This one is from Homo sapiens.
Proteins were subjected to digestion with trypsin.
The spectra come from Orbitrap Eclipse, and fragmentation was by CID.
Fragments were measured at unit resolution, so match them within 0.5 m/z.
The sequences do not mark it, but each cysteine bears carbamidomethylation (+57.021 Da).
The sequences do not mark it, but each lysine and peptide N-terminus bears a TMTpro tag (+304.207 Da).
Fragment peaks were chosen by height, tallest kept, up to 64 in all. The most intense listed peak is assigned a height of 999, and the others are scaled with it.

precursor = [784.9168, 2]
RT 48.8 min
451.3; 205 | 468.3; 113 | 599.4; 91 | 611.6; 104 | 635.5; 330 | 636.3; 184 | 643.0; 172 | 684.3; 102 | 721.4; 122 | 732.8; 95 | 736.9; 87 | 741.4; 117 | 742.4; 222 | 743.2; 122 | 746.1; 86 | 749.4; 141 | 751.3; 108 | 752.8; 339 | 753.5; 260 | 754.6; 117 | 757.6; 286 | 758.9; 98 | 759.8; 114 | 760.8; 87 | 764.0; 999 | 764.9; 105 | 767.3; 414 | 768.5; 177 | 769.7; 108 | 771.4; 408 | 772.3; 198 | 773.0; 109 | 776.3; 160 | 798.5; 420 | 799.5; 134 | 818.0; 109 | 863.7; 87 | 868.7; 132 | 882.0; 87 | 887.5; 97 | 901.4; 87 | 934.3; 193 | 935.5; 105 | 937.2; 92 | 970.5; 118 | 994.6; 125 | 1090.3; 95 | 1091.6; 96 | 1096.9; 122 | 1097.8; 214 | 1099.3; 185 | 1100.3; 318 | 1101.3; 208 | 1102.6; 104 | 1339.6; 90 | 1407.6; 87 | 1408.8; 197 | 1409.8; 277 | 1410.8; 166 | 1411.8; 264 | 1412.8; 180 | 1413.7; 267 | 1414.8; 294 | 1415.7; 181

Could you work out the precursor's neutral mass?
Neutral mass: 1567.819 Da; formula: (m/z − 1.00728) × 2.

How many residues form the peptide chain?
It has 8 residues.

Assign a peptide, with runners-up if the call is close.
YMGDYPSK
Confidence: 98%
Next best: nothing close

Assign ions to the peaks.
y1 (451.3); b1 (468.3); b2 (599.4); y3 (635.5); b4 (771.4); b4 iso1 (772.3); y4 (798.5); y4 iso1 (799.5); b5 (934.3); b5 iso1 (935.5); y6 (970.5)